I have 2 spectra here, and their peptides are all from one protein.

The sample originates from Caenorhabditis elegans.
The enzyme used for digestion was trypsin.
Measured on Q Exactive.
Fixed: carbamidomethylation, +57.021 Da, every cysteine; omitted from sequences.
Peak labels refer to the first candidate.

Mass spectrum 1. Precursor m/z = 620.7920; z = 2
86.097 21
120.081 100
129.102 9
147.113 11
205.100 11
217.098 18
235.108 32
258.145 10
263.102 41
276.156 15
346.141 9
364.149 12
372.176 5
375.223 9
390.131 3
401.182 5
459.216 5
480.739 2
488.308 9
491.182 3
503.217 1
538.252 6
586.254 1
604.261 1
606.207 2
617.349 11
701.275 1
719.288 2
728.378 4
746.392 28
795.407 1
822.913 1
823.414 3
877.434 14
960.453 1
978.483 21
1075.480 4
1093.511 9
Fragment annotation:
- y1, 147.11
- y2, 276.16
- y3, 375.22
- y4, 488.31
- y5, 617.35
- y6, 746.39
- y7, 877.43
- y8, 978.48
- y9, 1093.51
- b2, 263.10
- b3, 364.15
- y1-H2O, 129.10
- y2-H2O, 258.15
- y6-H2O, 728.38
- y8-H2O++, 480.74
- y9-H2O++, 538.25
- b3-H2O, 346.14
- a2, 235.11
- int EEL, 372.18
- int MEE, 390.13
- int TMEE, 491.18
- int MEEL, 503.22
- L/I immonium, 86.10
- F immonium, 120.08
Peptide: FDTMEELVEK
Estimated confidence: 99%

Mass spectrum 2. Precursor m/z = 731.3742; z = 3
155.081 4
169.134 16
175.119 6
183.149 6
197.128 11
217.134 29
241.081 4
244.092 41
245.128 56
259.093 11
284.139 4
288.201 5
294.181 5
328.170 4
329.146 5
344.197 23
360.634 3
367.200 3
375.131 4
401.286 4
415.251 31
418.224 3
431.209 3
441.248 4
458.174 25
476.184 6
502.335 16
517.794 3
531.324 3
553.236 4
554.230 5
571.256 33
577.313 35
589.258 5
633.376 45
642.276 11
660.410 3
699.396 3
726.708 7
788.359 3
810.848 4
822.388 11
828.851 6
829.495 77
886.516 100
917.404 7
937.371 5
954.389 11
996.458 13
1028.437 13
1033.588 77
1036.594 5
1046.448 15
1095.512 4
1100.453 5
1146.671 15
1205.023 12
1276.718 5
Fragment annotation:
- y1, 175.12
- y2, 288.20
- y3, 401.29
- y4, 502.34
- y5, 633.38
- y7, 829.50
- y7++, 415.25
- y8, 886.52
- y9, 1033.59
- y10, 1146.67
- b2, 244.09
- b3, 375.13
- b4, 476.18
- b5, 589.26
- b7, 788.36
- b8, 917.40
- b9, 1046.45
- b4-H2O, 458.17
- b5-H2O, 571.26
- b9-H2O, 1028.44
- int GP, 155.08
- int PV-CO, 169.13
- int PV, 197.13
- int EE-H2O, 241.08
- int EE, 259.09
- int PVM, 328.17
- int AQE, 329.15
Peptide: DQMTIAQEEIFGPVMTIIR
Estimated confidence: 99%

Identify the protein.
Aldehyde dehydrogenase domain-containing protein (alh-1, Q20780).

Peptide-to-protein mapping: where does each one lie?
DQMTIAQEEIFGPVMTIIR (401-419), FDTMEELVEK (420-429).

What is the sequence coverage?
Of the 510 residues in the protein, the peptides cover 29, or 6%.